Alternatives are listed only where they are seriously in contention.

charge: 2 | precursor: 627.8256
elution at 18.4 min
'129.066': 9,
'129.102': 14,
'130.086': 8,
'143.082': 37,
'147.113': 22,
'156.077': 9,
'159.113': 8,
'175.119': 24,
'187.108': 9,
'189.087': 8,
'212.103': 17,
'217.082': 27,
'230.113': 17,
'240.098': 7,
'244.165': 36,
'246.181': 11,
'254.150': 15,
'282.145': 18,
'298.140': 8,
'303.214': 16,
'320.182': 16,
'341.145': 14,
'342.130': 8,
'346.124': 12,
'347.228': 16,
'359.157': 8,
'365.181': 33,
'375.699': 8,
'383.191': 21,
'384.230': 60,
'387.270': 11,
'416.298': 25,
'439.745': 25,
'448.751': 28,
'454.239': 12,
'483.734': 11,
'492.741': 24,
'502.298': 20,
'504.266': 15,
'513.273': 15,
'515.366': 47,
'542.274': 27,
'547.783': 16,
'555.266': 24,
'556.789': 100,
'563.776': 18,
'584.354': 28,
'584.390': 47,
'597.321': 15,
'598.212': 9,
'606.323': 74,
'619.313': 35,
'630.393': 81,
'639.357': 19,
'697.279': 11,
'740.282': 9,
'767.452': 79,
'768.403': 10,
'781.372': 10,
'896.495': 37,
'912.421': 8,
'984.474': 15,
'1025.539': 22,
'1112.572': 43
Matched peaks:
y1-H2O: 129.10
y1-NH3: 130.09
b1: 143.08
y1: 147.11
internal SE-CO: 189.09
b2-H2O: 212.10
internal SE: 217.08
b2: 230.11
y2: 303.21
b3-H2O: 341.15
internal SEE: 346.12
b3: 359.16
y6++: 384.23
y3: 416.30
y7-H2O++: 439.75
y7++: 448.75
y8-H2O++: 504.27
y8++: 513.27
y4: 515.37
y9-H2O++: 547.78
y9++: 556.79
precursor-NH3++: 619.31
y5: 630.39
b6: 740.28
y6: 767.45
y7: 896.50
y8: 1025.54
y9: 1112.57
Leading candidate: [Carbamyl]-VSEEHDVLRK - 99%
Precursor error: +0.2 ppm
Cleavages seen: 9 of 9
Protein match: Hematopoietic lineage cell-specific protein (HCLS1, P14317)
Taxon: Homo sapiens
Precursor neutral mass: 1253.637 Da
Order taken from the database: none

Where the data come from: The sample material stems from Homo sapiens. Sample conditions: clinical group: histologically normal; time: adult; material: monocytes; extract: basic reversed-phase peptide fractionation; method: basic reversed-phase fractionation, LTQ Orbitrap Elite; fraction: 14. Protease: trypsin. Peptides were fragmented with HCD.